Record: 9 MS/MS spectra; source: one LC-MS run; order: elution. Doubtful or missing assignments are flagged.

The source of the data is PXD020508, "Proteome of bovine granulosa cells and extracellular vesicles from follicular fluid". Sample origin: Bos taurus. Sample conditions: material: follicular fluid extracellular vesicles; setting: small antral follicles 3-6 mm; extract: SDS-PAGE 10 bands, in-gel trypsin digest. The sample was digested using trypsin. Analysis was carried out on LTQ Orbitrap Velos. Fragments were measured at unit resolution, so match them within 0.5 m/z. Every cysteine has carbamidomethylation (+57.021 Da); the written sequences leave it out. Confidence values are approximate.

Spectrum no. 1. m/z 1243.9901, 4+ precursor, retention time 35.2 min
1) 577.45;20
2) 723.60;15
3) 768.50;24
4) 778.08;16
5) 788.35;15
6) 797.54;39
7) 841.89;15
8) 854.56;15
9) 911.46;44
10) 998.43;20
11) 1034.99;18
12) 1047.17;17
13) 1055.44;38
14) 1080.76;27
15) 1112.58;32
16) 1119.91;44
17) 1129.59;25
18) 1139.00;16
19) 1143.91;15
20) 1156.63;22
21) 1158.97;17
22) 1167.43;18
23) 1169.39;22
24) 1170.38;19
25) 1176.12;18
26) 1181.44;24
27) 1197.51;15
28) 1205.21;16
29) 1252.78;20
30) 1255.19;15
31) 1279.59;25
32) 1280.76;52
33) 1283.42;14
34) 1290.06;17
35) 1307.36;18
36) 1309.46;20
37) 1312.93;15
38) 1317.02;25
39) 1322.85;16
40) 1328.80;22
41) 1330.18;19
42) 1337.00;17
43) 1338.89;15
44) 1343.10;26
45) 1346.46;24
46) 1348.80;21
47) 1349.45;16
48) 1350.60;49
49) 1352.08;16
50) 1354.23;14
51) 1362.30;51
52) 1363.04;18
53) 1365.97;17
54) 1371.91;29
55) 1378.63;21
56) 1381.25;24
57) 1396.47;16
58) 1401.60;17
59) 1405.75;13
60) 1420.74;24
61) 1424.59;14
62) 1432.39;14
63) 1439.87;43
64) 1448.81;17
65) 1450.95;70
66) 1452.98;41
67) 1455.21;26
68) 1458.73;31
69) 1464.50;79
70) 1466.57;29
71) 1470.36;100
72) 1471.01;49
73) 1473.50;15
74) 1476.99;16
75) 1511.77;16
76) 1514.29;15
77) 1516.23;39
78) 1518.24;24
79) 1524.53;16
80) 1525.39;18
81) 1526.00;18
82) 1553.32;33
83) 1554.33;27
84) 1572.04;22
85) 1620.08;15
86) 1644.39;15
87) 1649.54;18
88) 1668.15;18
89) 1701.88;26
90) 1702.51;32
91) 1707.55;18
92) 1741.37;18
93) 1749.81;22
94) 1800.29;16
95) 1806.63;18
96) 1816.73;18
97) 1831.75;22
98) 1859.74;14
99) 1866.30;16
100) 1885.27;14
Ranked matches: none found

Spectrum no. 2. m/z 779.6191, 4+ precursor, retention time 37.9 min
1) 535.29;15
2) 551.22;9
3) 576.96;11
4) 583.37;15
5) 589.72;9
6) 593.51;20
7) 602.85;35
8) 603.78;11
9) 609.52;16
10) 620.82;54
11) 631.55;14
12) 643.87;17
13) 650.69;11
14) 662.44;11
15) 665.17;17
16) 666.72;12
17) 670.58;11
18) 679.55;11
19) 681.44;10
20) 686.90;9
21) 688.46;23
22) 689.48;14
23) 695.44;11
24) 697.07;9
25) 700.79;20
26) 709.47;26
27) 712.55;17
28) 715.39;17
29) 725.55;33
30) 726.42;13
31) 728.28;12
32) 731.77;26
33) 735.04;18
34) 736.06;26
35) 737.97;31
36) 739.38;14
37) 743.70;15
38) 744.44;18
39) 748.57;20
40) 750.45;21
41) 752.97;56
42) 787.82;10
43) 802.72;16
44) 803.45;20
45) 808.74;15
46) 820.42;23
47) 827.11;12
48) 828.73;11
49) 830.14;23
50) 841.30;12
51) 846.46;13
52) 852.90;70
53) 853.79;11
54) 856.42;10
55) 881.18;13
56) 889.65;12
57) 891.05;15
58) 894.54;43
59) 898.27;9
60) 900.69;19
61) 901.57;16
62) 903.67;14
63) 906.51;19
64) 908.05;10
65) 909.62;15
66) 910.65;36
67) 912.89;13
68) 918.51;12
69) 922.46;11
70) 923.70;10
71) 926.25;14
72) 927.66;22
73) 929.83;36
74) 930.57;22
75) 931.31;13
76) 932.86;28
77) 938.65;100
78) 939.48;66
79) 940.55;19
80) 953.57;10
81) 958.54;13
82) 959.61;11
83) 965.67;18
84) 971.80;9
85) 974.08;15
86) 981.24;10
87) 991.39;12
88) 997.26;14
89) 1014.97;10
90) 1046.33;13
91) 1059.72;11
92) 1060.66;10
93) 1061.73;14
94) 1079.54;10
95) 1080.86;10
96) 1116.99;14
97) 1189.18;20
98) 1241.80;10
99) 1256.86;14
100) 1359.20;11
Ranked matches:
- KSSPPGNAGSDGNAGNTEEQPSLYEKAPQGK	0.90
Peak assignments: 620.82 [b14++], 737.97 [y13++], 852.90 [y15++], 938.65 [y17++ or y28+++], 974.08 [y18++], 1059.72 [y20++], 1116.99 [y21++], 1189.18 [y23++]

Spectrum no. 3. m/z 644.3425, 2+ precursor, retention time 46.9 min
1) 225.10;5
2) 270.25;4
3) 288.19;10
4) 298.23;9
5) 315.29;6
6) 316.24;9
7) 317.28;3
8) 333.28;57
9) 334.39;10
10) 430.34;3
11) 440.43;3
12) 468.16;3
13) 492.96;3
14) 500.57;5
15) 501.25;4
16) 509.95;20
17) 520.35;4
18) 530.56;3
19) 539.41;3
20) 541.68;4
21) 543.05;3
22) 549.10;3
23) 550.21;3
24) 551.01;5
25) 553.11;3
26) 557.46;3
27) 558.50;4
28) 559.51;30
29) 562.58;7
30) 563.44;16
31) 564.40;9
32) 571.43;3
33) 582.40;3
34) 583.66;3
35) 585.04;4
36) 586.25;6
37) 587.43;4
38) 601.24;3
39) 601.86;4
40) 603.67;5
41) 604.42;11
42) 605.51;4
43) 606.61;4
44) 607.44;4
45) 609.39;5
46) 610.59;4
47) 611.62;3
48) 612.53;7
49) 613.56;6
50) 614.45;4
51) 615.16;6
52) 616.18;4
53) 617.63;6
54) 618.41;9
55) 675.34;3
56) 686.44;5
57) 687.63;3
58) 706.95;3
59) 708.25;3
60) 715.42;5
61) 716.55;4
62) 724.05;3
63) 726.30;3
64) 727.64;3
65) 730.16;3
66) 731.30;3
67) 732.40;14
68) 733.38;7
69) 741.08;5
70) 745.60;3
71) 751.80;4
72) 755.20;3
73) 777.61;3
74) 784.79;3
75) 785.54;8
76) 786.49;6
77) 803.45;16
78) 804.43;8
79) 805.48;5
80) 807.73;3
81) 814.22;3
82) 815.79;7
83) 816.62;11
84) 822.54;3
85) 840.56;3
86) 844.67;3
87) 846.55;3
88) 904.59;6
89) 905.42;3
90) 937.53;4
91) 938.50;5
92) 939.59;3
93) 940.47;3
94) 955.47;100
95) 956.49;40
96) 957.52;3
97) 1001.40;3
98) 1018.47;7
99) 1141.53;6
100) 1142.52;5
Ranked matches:
- GIVNTAQRDWK	0.99
Peak assignments: 270.25 [b3], 316.24 [y2-NH3], 333.28 [y2], 509.95 [y8++], 559.51 [y9++], 604.42 [y4], 605.51 [y4 isotope], 715.42 [y5-NH3], 732.40 [y5], 733.38 [y5 isotope], 785.54 [y6-H2O], 803.45 [y6], 804.43 [y6 isotope], 822.54 [b8-H2O], 840.56 [b8], 937.53 [b9-H2O], 938.50 [b9-NH3], 939.59 [b9-NH3 isotope], 955.47 [b9], 956.49 [b9 isotope], 1018.47 [y8], 1141.53 [b10], 1142.52 [b10 isotope]

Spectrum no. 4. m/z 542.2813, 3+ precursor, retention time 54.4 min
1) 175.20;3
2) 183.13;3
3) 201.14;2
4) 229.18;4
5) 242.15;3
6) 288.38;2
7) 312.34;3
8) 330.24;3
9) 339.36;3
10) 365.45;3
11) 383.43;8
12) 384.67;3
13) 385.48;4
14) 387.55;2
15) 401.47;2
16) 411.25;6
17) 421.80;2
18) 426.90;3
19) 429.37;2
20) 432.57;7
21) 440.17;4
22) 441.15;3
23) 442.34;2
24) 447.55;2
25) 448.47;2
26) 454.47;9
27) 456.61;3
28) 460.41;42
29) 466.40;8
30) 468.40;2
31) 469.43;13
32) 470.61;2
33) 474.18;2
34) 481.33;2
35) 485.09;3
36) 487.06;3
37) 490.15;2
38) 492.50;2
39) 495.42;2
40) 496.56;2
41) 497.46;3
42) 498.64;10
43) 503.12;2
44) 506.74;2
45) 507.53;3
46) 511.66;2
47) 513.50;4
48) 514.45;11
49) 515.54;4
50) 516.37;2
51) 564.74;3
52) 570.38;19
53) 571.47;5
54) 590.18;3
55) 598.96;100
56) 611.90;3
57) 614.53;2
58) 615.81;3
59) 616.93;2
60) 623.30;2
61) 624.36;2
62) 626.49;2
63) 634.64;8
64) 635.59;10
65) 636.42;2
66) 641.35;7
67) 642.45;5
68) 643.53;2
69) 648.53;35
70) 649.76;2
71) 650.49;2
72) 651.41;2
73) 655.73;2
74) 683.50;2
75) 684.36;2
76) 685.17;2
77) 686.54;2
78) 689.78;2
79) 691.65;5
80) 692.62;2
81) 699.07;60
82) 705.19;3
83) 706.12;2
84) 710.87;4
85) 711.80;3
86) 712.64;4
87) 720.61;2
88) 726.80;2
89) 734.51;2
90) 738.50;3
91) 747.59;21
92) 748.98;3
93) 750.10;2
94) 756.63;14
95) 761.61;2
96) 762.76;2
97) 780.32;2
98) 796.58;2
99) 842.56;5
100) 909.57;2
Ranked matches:
- LDTVGSDGYRLSVSR	0.99
Peak assignments: 175.20 [y1], 229.18 [b2], 330.24 [b3], 429.37 [b4], 454.47 [b9++], 460.41 [y8-H2O++ or y13-H2O+++], 466.40 [y13+++], 469.43 [y8++], 498.64 [y14-H2O+++], 570.38 [y10++], 598.96 [y11++], 648.53 [y12++], 699.07 [y13++], 747.59 [y14-H2O++], 756.63 [y14++]

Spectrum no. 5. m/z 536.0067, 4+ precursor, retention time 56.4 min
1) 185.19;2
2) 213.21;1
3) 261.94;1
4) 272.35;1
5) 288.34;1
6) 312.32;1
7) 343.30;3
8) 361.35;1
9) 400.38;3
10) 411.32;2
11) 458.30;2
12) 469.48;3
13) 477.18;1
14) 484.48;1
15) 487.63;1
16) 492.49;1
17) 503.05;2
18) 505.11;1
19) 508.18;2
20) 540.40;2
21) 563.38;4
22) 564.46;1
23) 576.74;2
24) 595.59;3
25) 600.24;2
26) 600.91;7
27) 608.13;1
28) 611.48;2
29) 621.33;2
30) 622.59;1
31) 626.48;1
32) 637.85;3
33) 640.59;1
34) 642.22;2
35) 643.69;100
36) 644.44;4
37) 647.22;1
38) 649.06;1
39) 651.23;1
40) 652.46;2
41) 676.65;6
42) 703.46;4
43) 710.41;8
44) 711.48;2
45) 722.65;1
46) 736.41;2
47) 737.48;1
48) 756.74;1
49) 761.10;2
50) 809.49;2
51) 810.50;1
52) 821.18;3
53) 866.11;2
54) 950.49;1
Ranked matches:
- RFPGYDSESKEFSAEVHR	0.90
Peak assignments: 411.32 [y3], 458.30 [b4], 595.59 [y10++], 621.33 [b5], 703.46 [y12++], 761.10 [y13++]

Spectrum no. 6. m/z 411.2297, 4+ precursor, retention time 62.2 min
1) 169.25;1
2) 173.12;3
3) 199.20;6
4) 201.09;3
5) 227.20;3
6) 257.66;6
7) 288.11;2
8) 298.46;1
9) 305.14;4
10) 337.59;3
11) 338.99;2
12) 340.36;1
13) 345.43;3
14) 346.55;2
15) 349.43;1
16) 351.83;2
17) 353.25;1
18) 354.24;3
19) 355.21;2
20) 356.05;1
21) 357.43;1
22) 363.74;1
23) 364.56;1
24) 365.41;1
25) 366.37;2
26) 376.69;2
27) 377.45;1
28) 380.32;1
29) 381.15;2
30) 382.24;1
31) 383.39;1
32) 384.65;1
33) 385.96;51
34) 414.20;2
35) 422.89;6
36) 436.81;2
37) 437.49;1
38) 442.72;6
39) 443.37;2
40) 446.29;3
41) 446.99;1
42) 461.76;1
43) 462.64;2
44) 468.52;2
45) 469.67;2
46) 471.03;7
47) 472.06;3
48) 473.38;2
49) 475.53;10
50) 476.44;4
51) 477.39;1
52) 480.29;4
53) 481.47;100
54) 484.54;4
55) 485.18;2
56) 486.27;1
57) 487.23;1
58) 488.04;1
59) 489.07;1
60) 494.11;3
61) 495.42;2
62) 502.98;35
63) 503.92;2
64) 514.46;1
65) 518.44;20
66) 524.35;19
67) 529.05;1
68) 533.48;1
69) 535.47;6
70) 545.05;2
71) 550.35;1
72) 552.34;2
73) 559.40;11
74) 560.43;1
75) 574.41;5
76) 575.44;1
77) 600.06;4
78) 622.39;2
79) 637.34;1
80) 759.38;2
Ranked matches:
- AEDKEWLPVTKLGR	0.99
Peak assignments: 201.09 [b2], 385.96 [y7++], 436.81 [b7++], 473.38 [y4], 475.53 [y12-H2O+++], 481.47 [y12+++], 518.44 [y13-H2O+++], 524.35 [y13+++], 574.41 [y5], 575.44 [y5 isotope], 600.06 [y10++]

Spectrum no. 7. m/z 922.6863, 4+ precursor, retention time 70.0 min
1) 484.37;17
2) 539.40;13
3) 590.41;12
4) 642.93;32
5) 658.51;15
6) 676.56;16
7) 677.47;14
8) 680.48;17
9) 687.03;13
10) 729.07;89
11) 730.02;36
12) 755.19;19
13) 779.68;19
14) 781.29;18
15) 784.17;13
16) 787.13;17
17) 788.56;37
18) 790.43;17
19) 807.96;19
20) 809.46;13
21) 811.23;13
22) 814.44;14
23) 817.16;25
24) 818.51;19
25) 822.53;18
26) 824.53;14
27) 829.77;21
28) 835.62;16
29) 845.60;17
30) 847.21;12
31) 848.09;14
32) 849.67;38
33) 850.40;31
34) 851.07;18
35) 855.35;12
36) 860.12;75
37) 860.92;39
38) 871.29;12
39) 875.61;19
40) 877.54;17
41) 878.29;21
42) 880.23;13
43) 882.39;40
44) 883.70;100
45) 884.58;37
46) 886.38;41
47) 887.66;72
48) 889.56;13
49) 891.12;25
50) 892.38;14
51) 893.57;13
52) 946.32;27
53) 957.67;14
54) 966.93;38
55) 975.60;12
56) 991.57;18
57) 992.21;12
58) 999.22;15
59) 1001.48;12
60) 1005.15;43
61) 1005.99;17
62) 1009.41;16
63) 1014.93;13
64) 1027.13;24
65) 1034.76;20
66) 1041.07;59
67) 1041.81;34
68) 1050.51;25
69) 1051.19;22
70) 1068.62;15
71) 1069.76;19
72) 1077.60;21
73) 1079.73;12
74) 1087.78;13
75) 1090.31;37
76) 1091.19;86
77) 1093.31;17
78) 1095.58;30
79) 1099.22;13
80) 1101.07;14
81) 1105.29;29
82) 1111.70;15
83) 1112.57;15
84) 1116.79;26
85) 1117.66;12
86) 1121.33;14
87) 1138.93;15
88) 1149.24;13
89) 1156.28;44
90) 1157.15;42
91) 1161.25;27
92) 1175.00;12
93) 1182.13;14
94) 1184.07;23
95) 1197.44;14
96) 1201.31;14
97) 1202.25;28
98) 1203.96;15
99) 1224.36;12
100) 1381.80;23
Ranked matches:
- LRVDRNSWQEGDTYTCVVMHEALHNHYTQK	0.99
Peak assignments: 484.37 [b4], 539.40 [y4], 642.93 [b10++], 729.07 [b12++], 790.43 [y6], 860.12 [b21+++], 883.70 [b22+++], 966.93 [b24+++], 991.57 [b16++], 1005.15 [b25+++], 1041.07 [b17++], 1090.31 [b18++], 1111.70 [y9], 1116.79 [y18++], 1156.28 [b19++]

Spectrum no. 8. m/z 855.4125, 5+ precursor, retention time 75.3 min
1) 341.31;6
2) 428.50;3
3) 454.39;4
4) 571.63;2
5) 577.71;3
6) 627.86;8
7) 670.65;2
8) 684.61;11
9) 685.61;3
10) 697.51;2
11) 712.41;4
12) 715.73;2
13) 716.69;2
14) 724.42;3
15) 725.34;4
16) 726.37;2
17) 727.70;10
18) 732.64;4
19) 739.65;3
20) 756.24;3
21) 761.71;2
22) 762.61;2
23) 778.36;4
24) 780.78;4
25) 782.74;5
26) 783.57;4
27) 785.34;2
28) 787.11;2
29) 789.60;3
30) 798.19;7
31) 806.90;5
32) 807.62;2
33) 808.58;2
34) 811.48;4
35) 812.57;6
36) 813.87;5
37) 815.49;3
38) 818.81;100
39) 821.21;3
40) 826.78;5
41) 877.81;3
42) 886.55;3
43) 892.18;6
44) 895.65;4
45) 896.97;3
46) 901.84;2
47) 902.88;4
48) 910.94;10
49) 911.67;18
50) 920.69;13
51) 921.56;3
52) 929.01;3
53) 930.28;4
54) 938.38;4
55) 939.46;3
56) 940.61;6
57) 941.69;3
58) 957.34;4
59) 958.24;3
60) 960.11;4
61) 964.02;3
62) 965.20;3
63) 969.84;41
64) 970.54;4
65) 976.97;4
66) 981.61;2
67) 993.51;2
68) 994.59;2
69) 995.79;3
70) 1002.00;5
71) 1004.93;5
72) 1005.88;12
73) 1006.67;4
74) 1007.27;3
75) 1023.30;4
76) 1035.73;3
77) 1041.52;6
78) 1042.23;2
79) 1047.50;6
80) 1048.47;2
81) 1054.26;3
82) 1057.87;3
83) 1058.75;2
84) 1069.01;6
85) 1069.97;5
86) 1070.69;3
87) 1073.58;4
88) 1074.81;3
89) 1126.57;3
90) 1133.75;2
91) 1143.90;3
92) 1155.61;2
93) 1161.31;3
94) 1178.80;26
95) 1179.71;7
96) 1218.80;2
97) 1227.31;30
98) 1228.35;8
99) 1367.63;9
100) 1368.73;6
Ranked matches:
- QHMMDCDLSAQQDTGTM[Oxidation]QAVIGQDPMIAGQVSKPLLSVR	0.40
- QHMM[Oxidation]DCDLSAQQDTGTMQAVIGQDPMIAGQVSKPLLSVR	0.25
- QHM[Oxidation]MDCDLSAQQDTGTMQAVIGQDPMIAGQVSKPLLSVR	0.20
- anything else	0.15
Positional isomers that this scan does not fully resolve.
Peak assignments (top candidate): 684.61 [y6 or y13++], 812.57 [y7], 818.81 [y23+++], 1367.63 [y13], 1368.73 [y13 isotope]

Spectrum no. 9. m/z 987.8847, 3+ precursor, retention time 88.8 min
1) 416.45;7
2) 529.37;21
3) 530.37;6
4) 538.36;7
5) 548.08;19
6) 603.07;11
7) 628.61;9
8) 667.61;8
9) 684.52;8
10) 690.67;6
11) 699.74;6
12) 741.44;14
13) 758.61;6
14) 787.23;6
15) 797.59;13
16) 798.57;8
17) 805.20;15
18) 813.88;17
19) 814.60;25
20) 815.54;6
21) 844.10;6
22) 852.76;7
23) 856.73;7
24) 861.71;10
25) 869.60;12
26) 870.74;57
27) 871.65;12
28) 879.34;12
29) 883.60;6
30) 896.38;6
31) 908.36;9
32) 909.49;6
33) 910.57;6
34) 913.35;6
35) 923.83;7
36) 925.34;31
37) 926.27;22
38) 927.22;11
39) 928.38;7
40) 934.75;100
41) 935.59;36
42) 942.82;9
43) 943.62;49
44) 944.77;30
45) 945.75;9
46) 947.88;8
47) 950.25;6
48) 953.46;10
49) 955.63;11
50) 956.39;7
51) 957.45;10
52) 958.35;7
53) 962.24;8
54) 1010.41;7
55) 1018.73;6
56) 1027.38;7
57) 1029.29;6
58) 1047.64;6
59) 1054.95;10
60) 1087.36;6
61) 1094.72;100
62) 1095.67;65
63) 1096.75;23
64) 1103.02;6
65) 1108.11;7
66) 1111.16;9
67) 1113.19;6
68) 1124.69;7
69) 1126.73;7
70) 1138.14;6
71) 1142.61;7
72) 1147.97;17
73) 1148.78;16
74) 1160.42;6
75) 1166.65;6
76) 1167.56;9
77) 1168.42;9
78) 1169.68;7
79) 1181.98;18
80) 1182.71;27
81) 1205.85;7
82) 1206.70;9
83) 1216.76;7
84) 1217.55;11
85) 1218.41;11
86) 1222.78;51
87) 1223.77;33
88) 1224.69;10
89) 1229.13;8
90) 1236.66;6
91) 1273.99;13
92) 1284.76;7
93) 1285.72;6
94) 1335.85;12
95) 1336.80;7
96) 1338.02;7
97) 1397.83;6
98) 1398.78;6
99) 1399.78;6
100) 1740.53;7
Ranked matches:
- SKGTAEKLQPEDITQIQPQQLVLQLR	0.99
Peak assignments: 529.37 [y4], 530.37 [y4 isotope], 548.08 [y9++], 797.59 [b8-H2O], 798.57 [b8-H2O isotope], 805.20 [b15-H2O++], 813.88 [b15++], 861.71 [b16-H2O++], 869.60 [y7], 870.74 [b16++], 934.75 [b17++], 943.62 [b9], 944.77 [b9 isotope], 1094.72 [y9], 1095.67 [y9 isotope], 1111.16 [b20++], 1167.56 [b21++], 1169.68 [b11], 1217.55 [b22++], 1222.78 [y10], 1223.77 [y10 isotope], 1273.99 [b23++], 1284.76 [b12], 1335.85 [y11], 1336.80 [y11 isotope], 1397.83 [b13], 1398.78 [b13 isotope]